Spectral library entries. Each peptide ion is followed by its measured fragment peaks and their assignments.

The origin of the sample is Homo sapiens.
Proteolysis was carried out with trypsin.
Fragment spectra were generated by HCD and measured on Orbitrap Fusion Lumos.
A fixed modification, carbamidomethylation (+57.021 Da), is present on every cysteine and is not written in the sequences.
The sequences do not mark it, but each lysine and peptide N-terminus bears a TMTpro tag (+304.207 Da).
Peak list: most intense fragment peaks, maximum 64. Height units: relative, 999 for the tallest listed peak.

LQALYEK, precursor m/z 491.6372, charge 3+
119.05 = 38
136.08 = 578 "Imm-Y"
147.04 = 12
157.13 = 10
178.41 = 137
202.09 = 14
226.16 = 18 "y1^2"
230.17 = 62
233.18 = 18
249.16 = 38
259.68 = 13
265.12 = 79 "internal YE-CO"
273.68 = 34
281.68 = 39 "y2-H2O^2"
293.11 = 36 "internal YE"
305.21 = 107 "whole tag"
309.20 = 14
387.80 = 21
388.29 = 20
388.30 = 167
390.30 = 56 "a1"
417.30 = 13
418.30 = 327 "b1"
435.33 = 101
450.32 = 21
451.32 = 460 "y1"
460.28 = 16
518.36 = 36 "a2"
545.35 = 30
546.36 = 653 "b2"
562.35 = 97 "y2-H2O"
573.41 = 14
579.36 = 15
580.36 = 410 "y2"
589.40 = 124 "a3"
600.37 = 14 "b3-NH3"
616.39 = 34
617.39 = 999 "b3"
618.48 = 24
702.48 = 58 "a4"
707.40 = 17
713.45 = 11 "b4-NH3"
725.42 = 12 "y3-H2O"
730.48 = 303 "b4"
742.42 = 11
743.43 = 303 "y3"
856.51 = 15 "y4"
893.54 = 12 "b5"
Est. probability: 99%

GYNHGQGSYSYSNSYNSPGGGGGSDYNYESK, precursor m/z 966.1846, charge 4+
136.08 = 323 "Imm-Y"
178.40 = 75
178.41 = 854
202.08 = 63 "internal SN"
278.11 = 79 "internal YN"
417.22 = 75 "b5^2"
451.32 = 330 "y1"
470.20 = 60
481.24 = 134 "b6^2"
509.76 = 83 "b7^2"
538.35 = 999 "y2"
544.27 = 121 "b8-H2O^2"
553.27 = 86 "b8^2"
567.22 = 76
585.23 = 179
625.80 = 122 "b9-H2O^2"
634.80 = 90 "b9^2"
639.34 = 167 "b3"
649.39 = 106 "y3-H2O"
667.40 = 754 "y3"
669.31 = 197 "b10-H2O^2"
672.26 = 58
678.32 = 196 "b10^2"
720.29 = 65
746.35 = 61
750.85 = 199 "b11-H2O^2"
759.85 = 91 "b11^2"
776.40 = 237 "b4"
794.36 = 96 "b12-H2O^2"
794.86 = 118 "b12-H2O^2 iso1"
803.37 = 90 "b12^2"
830.46 = 377 "y4"
833.42 = 65 "b5"
837.89 = 92 "y14-NH3^2"
846.40 = 196 "y14^2"
846.90 = 283 "y14^2 iso1"
851.38 = 71 "b13-H2O^2"
851.88 = 93 "b13-H2O^2 iso1"
860.39 = 124 "b13^2"
860.89 = 201 "b13^2 iso1"
862.33 = 104
890.41 = 70
894.90 = 175 "b14-H2O^2"
895.40 = 259 "b14-H2O^2 iso1"
903.91 = 150 "b14^2"
904.41 = 196 "b14^2 iso1"
927.48 = 65 "y5-NH3"
944.50 = 244 "y5"
961.48 = 109 "b6"
962.93 = 59
971.94 = 84
976.43 = 66 "b15-H2O^2"
976.93 = 150 "b15-NH3^2"
986.44 = 68
1018.50 = 72 "b7"
1033.95 = 98 "b16-NH3^2"
1042.46 = 104 "b16^2"
1042.96 = 258 "b16^2 iso1"
1077.47 = 108 "b17-NH3^2"
1085.98 = 64 "b17^2"
1086.48 = 118 "b17^2 iso1"
1107.57 = 93 "y6"
1268.60 = 72 "b9"
1821.91 = 66
Est. probability: 99%